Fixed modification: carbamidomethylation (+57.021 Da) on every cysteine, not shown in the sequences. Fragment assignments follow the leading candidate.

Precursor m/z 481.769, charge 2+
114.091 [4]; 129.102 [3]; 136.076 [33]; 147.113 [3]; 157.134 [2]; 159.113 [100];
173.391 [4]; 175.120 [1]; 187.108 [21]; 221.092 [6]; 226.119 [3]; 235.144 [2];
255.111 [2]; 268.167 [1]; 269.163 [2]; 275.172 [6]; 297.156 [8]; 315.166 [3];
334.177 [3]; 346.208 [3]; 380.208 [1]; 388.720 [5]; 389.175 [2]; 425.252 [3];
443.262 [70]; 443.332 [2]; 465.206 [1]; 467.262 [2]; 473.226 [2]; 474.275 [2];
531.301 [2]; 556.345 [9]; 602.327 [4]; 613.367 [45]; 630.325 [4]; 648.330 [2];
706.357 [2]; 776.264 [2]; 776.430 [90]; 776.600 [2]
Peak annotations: 147.113 = y1; 275.172 = y3; 346.208 = y4; 443.262 = y5; 556.345 = y6; 613.367 = y7; 776.430 = y8; 388.720 = y8(2+); 187.108 = b2; 129.102 = y1-18; 380.208 = y8-17(2+); 159.113 = a2; 221.092 = internal YG; 226.119 = internal PAG; 268.167 = internal GLP; 297.156 = internal PAGA; 334.177 = internal YGL; 136.076 = imm(Y)
Putative IDs:
1. SVYGLPAGAK | firm
Modified residues: none
Elemental formula: C44H71N11O13
Monoisotopic mass: 961.5233 Da
Explained intensity: 89%
Cleavages seen: 7 of 9
Taxon: Ferrimicrobium acidiphilum

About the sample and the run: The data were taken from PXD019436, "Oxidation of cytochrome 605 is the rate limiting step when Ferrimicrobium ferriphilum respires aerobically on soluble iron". Taxonomy: Ferrimicrobium acidiphilum DSM 19497. The sample: run type: fraction series; strain: DSM 19497; material: cells; fraction: basic reverse phase fraction 01. Cleaved with trypsin. Mass spectrometer Orbitrap Fusion, fragmentation HCD.